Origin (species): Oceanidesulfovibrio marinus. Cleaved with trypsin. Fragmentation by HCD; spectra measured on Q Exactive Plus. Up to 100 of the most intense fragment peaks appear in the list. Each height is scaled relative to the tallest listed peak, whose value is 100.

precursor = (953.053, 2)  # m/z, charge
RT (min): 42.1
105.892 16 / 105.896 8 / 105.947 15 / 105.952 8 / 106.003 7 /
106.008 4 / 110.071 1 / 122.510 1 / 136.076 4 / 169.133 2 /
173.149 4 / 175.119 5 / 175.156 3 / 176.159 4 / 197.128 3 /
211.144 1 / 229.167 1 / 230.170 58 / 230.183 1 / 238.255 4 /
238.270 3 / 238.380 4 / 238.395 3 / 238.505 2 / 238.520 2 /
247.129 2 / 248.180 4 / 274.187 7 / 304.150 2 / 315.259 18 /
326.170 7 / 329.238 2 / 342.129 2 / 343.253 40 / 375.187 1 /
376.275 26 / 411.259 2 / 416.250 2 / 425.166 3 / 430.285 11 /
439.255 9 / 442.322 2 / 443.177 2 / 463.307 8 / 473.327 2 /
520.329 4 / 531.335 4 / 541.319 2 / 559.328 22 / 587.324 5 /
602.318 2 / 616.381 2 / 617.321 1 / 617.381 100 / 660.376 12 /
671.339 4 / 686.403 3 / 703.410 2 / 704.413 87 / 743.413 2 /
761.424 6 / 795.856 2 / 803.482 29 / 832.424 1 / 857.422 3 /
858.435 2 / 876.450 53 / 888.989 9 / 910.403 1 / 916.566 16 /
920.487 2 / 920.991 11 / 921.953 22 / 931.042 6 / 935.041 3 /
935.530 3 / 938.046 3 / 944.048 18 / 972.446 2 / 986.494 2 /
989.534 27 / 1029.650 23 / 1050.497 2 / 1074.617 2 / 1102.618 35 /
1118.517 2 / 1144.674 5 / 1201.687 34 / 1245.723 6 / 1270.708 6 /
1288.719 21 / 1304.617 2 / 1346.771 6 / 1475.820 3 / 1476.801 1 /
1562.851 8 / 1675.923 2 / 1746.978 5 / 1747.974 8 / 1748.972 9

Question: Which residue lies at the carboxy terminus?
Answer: K, lysine.

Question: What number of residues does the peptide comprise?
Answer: It has 14 residues.

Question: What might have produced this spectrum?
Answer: [TMT6plex]-ISETTDLLVSPGSK[TMT6plex]
Confidence: high
Other contenders: -

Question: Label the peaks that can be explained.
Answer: {"230.170": "intact tag", "315.259": "a1", "343.253": "b1", "376.275": "y1", "430.285": "b2", "463.307": "y2", "520.329": "y3", "531.335": "a3", "541.319": "b3-H2O", "559.328": "b3", "617.381": "y4", "660.376": "b4", "686.403": "y5-H2O", "704.413": "y5", "743.413": "b5-H2O", "761.424": "b5", "803.482": "y6", "858.435": "b6-H2O", "876.450": "b6", "916.566": "y7", "944.048": "prec-H2O(2+)", "989.534": "b7", "1029.650": "y8", "1074.617": "a8", "1102.618": "b8", "1144.674": "y9", "1201.687": "b9", "1245.723": "y10", "1270.708": "b10-H2O", "1288.719": "b10", "1346.771": "y11", "1475.820": "y12", "1562.851": "y13"}

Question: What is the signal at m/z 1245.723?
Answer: At m/z 1245.723 the ion is y10, which denotes the last 10 residues (TDLLVSPGSK), charge 1+.